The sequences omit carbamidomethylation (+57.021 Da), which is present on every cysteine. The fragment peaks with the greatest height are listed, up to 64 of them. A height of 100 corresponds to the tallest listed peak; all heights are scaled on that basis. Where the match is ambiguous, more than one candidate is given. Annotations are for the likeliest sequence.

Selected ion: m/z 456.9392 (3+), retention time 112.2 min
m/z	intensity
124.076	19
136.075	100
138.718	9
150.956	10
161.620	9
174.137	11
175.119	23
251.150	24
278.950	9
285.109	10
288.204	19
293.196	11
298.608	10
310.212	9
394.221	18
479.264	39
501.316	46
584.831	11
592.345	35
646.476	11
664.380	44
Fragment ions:
136.08 → imm(Y)
175.12 → y1
251.15 → b2
288.20 → y2
479.26 → b4
501.32 → y4
592.35 → b5
664.38 → y5
Likeliest peptide: LHLDLLYNVLR (confidence 0.99)
PTMs: none
Elemental formula: C64H105N17O16
Share of listed intensity explained: 69%
Observed mass: 1367.796 Da
Order not fixed by the main ion series: L1-H2, L3-D4, N8-V9

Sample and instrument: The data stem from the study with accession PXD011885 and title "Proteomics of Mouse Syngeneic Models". Material from Mus musculus was analysed. Sample conditions: strain: LLCsr; tumor type: lung cancer; extract: membrane-enriched fraction. Peptides were produced with trypsin as the protease. Instrument: Q Exactive, HCD.